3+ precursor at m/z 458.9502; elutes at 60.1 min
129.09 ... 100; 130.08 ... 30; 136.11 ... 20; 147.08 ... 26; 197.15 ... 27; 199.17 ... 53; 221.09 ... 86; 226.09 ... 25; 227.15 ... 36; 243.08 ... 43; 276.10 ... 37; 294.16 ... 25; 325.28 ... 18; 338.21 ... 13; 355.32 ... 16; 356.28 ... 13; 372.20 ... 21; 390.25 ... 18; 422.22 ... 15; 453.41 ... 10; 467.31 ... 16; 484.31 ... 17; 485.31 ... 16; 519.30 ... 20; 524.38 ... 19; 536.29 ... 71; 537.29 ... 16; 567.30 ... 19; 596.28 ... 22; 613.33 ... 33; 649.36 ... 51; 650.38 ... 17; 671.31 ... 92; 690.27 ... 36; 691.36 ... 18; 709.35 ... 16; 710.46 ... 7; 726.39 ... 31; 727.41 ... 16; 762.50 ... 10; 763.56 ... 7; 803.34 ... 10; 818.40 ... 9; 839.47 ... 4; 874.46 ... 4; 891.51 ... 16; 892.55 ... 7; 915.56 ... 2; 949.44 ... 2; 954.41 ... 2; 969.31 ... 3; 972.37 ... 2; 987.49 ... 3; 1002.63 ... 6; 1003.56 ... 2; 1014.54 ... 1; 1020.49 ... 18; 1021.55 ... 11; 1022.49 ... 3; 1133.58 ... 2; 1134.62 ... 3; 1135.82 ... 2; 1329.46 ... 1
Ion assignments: {"147.08": "y1", "294.16": "y2", "422.22": "y3", "536.29": "y4", "649.36": "y5", "325.28": "y5^2+", "762.50": "y6", "891.51": "y7", "1020.49": "y8", "1133.58": "y9", "567.30": "y9^2+", "484.31": "b4", "243.08": "b4^2+", "613.33": "b5", "726.39": "b6", "839.47": "b7", "129.09": "y1-H2O", "276.10": "y2-H2O", "519.30": "y4-NH3", "874.46": "y7-NH3", "1002.63": "y8-H2O", "338.21": "b3-NH3", "467.31": "b4-NH3", "596.28": "b5-NH3", "709.35": "b6-NH3", "537.29": "y4 13C", "650.38": "y5 13C", "710.46": "b6-NH3 13C", "727.41": "b6 13C", "892.55": "y7 13C", "1003.56": "y8-H2O 13C", "1021.55": "y8 13C"}
Possible sequences:
#1 KLLEELLNKFK, confident, 99%
Modified residues: none
Elemental formula: C65H111N15O17
Monoisotopic mass: 1373.8282 Da
Error: +0.4 ppm
Explained intensity: 55%
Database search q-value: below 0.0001
Protein match: Exocyst complex component 2 (EXOC2, Q96KP1)
Species: Homo sapiens
Observed mass: 1373.829 Da

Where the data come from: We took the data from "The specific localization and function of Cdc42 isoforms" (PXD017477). Taxonomy: Homo sapiens. Proteins were proteolysed with trypsin. The instrument in this experiment was Orbitrap Fusion; ions were fragmented by HCD. Fragment masses are of low resolution, good to about 0.5 m/z.